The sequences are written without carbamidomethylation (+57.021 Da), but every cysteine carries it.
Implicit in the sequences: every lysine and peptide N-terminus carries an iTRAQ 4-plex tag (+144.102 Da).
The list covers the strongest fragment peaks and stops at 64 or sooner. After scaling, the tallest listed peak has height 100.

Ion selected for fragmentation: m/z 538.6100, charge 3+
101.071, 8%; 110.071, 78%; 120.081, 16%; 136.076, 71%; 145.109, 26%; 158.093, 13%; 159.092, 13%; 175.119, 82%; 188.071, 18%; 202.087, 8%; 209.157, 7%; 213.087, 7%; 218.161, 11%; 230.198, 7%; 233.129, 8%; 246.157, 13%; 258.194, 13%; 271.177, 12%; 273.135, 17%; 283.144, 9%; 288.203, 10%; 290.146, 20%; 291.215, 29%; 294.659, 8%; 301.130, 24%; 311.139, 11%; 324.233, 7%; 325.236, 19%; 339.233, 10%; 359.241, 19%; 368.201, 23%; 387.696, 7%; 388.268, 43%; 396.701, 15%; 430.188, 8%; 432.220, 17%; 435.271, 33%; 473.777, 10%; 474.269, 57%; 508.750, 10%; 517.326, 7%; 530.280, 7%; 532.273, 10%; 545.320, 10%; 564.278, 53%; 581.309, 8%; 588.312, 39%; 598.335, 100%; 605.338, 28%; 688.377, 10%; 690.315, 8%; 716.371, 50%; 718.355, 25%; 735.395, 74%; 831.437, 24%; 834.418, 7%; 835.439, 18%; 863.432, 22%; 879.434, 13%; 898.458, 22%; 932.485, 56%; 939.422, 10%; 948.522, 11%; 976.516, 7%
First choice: LTDNQYHYFLR - 99%
Chemical formula: C72[13C]3H108N19[15N]O20; Precursor mass error: -2.4 ppm; Share of listed intensity explained: 59%; Bonds covered: 10 of 10; Species: Mus musculus; Measured neutral mass: 1612.808 Da; Residues whose order the peaks leave open: none
Labelled peaks:
ion	m/z
y4	598.335
y1	175.119
immonium H	110.071
y5	735.395
immonium Y	136.076
b3	474.269
b5	716.371
b4	588.312
y3	435.271
cleaved tag	145.109
internal-YH	301.130
y5²⁺	368.201
y6	898.458
b2	359.241
internal-YH-CO	273.135
immonium F	120.081
b6	879.434
b1	258.194
y1-NH3	158.093
y2-NH3	271.177
internal-YF	311.139
b7²⁺	508.750
a5	688.377
y2	288.203
internal-YF-CO	283.144
immonium Q	101.071
y4-NH3	581.309
a1	230.198

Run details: The sample material stems from Mus musculus. Peptides were generated by digestion with trypsin. MS/MS acquired on Q Exactive.